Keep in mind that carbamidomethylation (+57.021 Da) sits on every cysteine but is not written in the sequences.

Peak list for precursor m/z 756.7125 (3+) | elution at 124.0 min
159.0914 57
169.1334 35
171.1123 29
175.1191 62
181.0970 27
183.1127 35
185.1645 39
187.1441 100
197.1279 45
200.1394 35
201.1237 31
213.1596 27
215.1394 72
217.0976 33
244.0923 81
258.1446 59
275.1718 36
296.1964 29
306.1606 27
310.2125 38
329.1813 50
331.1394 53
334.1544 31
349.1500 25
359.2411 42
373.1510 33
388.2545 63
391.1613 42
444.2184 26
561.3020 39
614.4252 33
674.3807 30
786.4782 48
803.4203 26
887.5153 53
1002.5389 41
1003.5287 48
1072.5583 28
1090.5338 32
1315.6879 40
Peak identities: 275.1718 y2 +QK; 388.2545 y3 +L; 614.4252 y5 +LL; 786.4782 y7 +GD; 887.5153 y8 +T; 1002.5389 y9 +D; 349.1500 b4; 258.1446 y2-NH3; 331.1394 b4-H2O; 444.2184 b5-H2O; 373.1510 int. WAD; 159.0914 Imm-W
Interpretation: GGFSIFWADDGLDTGDLLLQK - probable, 90%
Modified residues: none | Elemental formula: C104H154N24O33 | Calculated mass: 2267.1110 Da | Precursor mass error: +2.1 ppm | Bonds covered: 7 of 20 | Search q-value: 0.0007 | Protein's organism: Homo sapiens | Residues the ladder does not order: G1-S4, I5-L12, G15-D16, Q20-K21

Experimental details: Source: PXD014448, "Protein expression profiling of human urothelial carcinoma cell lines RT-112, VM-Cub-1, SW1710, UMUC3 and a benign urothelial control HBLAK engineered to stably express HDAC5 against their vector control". The sample was obtained from Homo sapiens. Sample details: strain: RT-112; material: cultured cells; genotype: empty vector control; health: urothelial carcinoma; medium: DMEM GlutaMAX with 10% fetal calf serum. The protease used was trypsin. Tandem mass spectra were obtained on Q Exactive by means of HCD fragmentation.